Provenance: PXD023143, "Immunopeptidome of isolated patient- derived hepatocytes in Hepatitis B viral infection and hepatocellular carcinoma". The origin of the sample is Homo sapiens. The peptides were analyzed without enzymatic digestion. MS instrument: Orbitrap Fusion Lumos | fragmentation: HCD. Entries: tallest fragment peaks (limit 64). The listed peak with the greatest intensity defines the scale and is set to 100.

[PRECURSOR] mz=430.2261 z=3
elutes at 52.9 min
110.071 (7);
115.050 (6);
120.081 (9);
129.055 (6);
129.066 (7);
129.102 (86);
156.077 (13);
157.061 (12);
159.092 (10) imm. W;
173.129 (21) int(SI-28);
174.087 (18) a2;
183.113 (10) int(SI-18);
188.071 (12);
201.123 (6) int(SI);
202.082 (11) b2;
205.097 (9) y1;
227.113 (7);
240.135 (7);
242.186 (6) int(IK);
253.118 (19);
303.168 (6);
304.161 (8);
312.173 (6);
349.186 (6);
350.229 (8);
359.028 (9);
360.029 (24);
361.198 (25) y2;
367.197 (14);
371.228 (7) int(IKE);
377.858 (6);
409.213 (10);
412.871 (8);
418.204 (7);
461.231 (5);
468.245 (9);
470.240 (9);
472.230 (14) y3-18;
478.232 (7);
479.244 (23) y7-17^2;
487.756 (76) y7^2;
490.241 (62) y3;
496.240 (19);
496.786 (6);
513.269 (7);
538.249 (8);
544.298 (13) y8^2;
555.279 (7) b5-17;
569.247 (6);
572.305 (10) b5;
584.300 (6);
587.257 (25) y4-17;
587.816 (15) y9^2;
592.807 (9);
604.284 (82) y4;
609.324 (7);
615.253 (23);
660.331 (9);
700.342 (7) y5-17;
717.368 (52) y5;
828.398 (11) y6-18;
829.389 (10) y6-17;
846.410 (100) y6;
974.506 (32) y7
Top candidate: NSIKELNERW (99%)
Elemental formula: C56H89N17O18
Monoisotopic mass: 1287.6571 Da
Precursor error: -0.5 ppm
Matched intensity: 60%
Bond coverage: 9 of 9
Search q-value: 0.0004
Taxon: Homo sapiens
Measured neutral mass: 1287.656 Da
Residues the ladder does not order: none